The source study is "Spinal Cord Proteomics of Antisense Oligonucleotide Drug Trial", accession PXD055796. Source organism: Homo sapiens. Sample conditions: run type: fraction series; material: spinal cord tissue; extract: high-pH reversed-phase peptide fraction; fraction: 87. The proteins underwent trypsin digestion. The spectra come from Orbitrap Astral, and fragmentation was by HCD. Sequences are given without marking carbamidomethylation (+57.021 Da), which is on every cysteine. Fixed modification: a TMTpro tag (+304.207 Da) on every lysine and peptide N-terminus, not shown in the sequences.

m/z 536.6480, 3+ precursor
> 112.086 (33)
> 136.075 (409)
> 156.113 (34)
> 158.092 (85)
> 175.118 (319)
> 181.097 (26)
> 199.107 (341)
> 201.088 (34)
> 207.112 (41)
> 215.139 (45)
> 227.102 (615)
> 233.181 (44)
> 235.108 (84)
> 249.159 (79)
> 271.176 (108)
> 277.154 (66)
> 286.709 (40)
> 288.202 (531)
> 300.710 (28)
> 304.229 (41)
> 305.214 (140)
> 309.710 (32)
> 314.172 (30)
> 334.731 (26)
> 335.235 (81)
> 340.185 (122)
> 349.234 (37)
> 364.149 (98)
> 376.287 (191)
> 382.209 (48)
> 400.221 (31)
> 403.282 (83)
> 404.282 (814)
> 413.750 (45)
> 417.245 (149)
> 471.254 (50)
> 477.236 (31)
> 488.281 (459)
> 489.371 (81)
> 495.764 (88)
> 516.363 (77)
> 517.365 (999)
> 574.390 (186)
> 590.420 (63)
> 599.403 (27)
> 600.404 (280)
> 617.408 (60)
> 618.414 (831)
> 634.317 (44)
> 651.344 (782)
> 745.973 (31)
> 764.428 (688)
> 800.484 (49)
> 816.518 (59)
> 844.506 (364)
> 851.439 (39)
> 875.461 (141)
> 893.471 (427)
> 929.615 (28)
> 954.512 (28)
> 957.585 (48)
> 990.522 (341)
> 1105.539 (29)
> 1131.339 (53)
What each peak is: 175.118: y1, 288.202: y2, 417.245: y3, 488.281: y4, 651.344: y5, 764.428: y6, 893.471: y7, 990.522: y8, 495.764: y8++, 404.282: b1, 517.365: b2, 618.414: b3, 844.506: b5, 957.585: b6, 158.092: y1-NH3, 271.176: y2-NH3, 400.221: y3-NH3, 471.254: y4-NH3, 634.317: y5-NH3, 875.461: y7-H2O, 600.404: b3-H2O, 376.287: a1, 489.371: a2, 590.420: a3, 816.518: a5, 181.097: int(TP-H2O), 199.107: int(TP), 201.088: int(AE), 207.112: int(YA-CO), 215.139: int(LT), 227.102: int(PE), 235.108: int(YA), 249.159: int(LY-CO), 277.154: int(LY), 314.172: int(AEL), 340.185: int(PEL), 364.149: int(YAE), 477.236: int(ELYA), 112.086: imm(R-NH3), 136.075: imm(Y), 305.214: tag ion
Proposed sequence: VLTPELYAELR
Match confidence: almost certain
Modifications: only the fixed ones | Chemical formula: C68[13C]7H123N15[15N]2O21 | Theoretical neutral mass: 1606.9255 Da | Precursor error: -2.1 ppm | Bond coverage: 10 of 10 | Observed mass: 1606.922 Da